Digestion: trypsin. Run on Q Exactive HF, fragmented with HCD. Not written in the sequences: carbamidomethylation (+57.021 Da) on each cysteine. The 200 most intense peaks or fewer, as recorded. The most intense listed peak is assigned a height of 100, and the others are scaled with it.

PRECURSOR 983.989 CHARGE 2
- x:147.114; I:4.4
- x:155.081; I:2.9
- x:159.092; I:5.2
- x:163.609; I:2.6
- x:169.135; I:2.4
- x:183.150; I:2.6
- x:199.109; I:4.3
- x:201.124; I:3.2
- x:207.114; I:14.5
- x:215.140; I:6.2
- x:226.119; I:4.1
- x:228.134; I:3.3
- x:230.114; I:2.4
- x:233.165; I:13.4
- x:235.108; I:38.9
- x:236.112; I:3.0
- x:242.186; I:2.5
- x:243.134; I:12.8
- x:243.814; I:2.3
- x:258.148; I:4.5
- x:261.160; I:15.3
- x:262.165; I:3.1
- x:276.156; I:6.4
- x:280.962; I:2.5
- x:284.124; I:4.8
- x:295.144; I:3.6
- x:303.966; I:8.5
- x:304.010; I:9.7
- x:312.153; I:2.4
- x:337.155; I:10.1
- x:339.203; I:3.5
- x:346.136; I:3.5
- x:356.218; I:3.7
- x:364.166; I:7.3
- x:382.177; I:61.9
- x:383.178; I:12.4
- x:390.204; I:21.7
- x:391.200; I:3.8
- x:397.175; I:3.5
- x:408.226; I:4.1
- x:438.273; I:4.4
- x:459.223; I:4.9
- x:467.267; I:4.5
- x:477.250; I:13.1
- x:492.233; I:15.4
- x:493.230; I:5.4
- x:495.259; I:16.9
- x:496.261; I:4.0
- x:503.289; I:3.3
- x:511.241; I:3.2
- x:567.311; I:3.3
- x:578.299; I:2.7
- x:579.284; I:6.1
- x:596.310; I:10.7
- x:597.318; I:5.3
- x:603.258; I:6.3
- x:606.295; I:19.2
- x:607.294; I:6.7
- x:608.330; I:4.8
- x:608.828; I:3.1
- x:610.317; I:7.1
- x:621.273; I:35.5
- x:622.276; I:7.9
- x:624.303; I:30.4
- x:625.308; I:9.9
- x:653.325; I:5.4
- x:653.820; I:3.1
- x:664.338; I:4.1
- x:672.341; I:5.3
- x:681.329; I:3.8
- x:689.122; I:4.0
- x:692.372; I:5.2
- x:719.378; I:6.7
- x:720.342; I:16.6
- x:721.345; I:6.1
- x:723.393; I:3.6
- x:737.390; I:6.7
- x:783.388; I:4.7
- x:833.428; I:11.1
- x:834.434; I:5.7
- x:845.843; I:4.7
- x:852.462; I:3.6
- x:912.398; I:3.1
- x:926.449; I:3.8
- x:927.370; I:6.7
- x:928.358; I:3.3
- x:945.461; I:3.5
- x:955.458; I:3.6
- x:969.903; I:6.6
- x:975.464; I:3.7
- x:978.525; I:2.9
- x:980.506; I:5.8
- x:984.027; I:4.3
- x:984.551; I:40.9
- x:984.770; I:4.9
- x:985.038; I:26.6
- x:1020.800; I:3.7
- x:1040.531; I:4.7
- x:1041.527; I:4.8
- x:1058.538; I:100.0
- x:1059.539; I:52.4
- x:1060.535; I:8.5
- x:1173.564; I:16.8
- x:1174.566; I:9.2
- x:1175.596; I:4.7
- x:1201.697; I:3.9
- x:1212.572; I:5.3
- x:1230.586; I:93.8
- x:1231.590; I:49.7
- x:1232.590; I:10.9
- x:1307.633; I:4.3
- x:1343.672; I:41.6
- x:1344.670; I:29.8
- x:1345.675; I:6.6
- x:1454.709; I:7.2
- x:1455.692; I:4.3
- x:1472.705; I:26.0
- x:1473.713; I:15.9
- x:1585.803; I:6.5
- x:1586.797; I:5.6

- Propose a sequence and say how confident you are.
  1) SFFLEIGDPQLVETDEK	confident

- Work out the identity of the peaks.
  147.11 = y1, 207.11 = a2, 215.14 = int LE-CO, 226.12 = int PQ, 233.17 = int FL-CO, 235.11 = b2, 236.11 = b2 13C, 243.13 = int LE, 258.15 = y2-H2O, 261.16 = int FL, 262.17 = int FL 13C, 276.16 = y2, 295.14 = int FF, 339.20 = int PQL, 356.22 = int LEI, 364.17 = b3-H2O, 382.18 = b3, 383.18 = b3 13C, 390.20 = int FLE, 408.23 = int FFL, 438.27 = int PQLV, 467.27 = a4, 477.25 = b4-H2O, 492.23 = y4, 495.26 = b4, 496.26 = b4 13C, 503.29 = int FLEI, 567.31 = int PQLVE, 596.31 = a5, 597.32 = a5 13C, 603.26 = y5-H2O, 606.30 = b5-H2O, 607.29 = b5-H2O 13C, 621.27 = y5, 622.28 = y5 13C, 624.30 = b5, 625.31 = b5 13C, 672.34 = y12++, 719.38 = b6-H2O, 720.34 = y6, 721.35 = y6 13C, 737.39 = b6, 833.43 = y7, 834.43 = y7 13C, 1040.53 = y9-H2O, 1041.53 = y9-H2O 13C, 1058.54 = y9, 1059.54 = y9 13C, 1060.54 = y9 13C2, 1173.56 = y10, 1174.57 = y10 13C, 1212.57 = y11-H2O, 1230.59 = y11, 1231.59 = y11 13C, 1232.59 = y11 13C2, 1343.67 = y12, 1344.67 = y12 13C, 1345.68 = y12 13C2, 1454.71 = y13-H2O, 1455.69 = y13-NH3, 1472.71 = y13, 1473.71 = y13 13C, 1585.80 = y14, 1586.80 = y14 13C